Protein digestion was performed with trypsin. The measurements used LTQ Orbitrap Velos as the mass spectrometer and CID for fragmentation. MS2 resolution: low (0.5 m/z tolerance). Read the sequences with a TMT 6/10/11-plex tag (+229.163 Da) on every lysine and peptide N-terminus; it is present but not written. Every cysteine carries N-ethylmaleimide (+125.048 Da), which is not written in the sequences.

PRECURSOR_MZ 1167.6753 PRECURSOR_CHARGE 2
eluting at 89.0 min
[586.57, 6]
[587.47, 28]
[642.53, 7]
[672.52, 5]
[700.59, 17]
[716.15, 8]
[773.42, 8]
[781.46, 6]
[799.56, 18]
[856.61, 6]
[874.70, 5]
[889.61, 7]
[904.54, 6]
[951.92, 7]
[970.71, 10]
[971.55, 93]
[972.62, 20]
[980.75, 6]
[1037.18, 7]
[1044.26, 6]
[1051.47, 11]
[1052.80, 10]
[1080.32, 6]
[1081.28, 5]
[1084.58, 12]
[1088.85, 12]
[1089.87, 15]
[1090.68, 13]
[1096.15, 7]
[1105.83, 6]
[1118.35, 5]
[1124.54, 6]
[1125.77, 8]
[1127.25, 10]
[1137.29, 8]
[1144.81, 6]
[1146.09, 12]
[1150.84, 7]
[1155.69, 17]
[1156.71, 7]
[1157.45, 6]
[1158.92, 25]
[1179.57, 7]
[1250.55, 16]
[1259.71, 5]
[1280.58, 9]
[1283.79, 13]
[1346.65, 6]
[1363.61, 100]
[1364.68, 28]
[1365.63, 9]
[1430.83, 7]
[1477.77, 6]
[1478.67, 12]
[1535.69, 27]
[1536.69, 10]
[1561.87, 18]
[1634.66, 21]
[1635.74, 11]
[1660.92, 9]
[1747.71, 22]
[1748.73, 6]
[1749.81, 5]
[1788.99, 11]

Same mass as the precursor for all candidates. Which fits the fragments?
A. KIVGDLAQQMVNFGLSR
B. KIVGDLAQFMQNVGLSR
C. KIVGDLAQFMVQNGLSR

C; KIVGDLAQFMVQNGLSR.

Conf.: 0.99
Explained peaks:
  587.47 b1
  672.52 a2
  700.59 b2
  716.15 b9^2+
  773.42 y7
  781.46 b3-H2O
  799.56 b3
  856.61 b4
  904.54 y8
  971.55 b5
  972.62 b5 isotope
  1051.47 y9
  1084.58 b6
  1155.69 b7
  1156.71 b7 isotope
  1158.92 precursor-H2O^2+
  1179.57 y10
  1250.55 y11
  1283.79 b8
  1346.65 y12-NH3
  1363.61 y12
  1364.68 y12 isotope
  1430.83 b9
  1478.67 y13
  1535.69 y14
  1536.69 y14 isotope
  1561.87 b10
  1634.66 y15
  1635.74 y15 isotope
  1660.92 b11
  1747.71 y16
  1748.73 y16 isotope
  1788.99 b12